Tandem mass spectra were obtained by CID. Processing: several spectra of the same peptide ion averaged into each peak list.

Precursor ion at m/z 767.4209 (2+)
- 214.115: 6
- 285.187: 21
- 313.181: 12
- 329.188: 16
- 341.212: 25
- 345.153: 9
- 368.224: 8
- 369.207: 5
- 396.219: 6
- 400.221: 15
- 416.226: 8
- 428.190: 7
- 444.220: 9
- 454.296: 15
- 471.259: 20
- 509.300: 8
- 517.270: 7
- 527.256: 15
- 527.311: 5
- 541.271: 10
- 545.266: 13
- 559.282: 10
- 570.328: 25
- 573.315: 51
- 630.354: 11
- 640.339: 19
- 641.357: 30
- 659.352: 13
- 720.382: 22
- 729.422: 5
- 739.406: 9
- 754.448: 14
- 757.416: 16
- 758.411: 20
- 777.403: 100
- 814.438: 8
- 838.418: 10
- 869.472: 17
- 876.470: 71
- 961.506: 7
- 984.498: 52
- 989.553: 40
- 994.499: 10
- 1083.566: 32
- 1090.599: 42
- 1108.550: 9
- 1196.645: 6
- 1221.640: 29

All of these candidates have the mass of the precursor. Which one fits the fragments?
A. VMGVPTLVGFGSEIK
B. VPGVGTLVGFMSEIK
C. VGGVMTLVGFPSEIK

Candidate C. In terms of matched b and y ions, the counts are 1 for A, 0 for B and 14 for C.

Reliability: very high
Assigned peaks: b3 at 214.115; a4 at 285.187; b4 at 313.181; int. GGVM at 345.153; a5 at 416.226; b5 at 444.220; a6 at 517.270; b6-H2O at 527.256; b6 at 545.266; y5 at 573.315; b7-H2O at 640.339; y6 at 720.382; a8 at 729.422; b8-H2O at 739.406; b8 at 757.416; precursor-H2O^2 at 758.411; y7 at 777.403; b9 at 814.438; y8 at 876.470; b10 at 961.506; y9 at 989.553; y10 at 1090.599; y11 at 1221.640